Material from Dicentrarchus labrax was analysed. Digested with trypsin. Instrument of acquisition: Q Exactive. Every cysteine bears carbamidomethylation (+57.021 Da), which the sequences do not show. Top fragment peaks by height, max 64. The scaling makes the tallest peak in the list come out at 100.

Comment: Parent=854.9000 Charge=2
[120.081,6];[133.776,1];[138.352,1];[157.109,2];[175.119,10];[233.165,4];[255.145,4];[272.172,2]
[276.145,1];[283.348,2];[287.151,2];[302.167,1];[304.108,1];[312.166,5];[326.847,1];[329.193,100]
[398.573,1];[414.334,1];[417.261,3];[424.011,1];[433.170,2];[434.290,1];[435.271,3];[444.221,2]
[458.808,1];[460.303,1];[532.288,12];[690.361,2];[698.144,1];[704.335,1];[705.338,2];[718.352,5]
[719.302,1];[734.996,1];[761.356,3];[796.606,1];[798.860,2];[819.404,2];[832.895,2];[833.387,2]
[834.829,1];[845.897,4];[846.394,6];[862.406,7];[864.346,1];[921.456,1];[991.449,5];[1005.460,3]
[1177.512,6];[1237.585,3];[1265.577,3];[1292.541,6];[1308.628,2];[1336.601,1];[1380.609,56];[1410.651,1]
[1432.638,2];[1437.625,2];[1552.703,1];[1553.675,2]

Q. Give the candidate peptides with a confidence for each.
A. IFRDGEETGPYDGPR
P(correct): 0.99
Alternatives: -

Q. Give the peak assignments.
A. y3+ (329.19), b12+ (1380.61), b4+ (532.29), y1+ (175.12), y8+ (862.41), y11+ (1177.51), prec-NH3++ (846.39), y12+ (1292.54), imm F (120.08), y3-NH3+ (312.17), b6+ (718.35), y9+ (991.45), prec-H2O++ (845.90), a2+ (233.17), y2-NH3+ (255.15), b3+ (417.26), a11+ (1237.59), y7+ (761.36), b9+ (1005.46), b11+ (1265.58), y2+ (272.17), y4+ (444.22), b13+ (1437.63), internal GPYD (433.17), y1-H2O+ (157.11), a6+ (690.36), y6+ (704.34)

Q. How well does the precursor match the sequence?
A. The calculated m/z equals 854.8999; accordingly, the error equals +0.1 ppm.

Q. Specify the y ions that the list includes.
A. y1, y2, y3, y4, y6, y7, y8, y9, y11 and y12.

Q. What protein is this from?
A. Protein disulfide-isomerase (pdia3, A0A8C4DMZ4), residues 102 to 116 (not unique: other genes encoding it, 1).

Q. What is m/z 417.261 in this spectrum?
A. m/z 417.261 corresponds to b3+, i.e. the first 3 residues (IFR), charge 1+.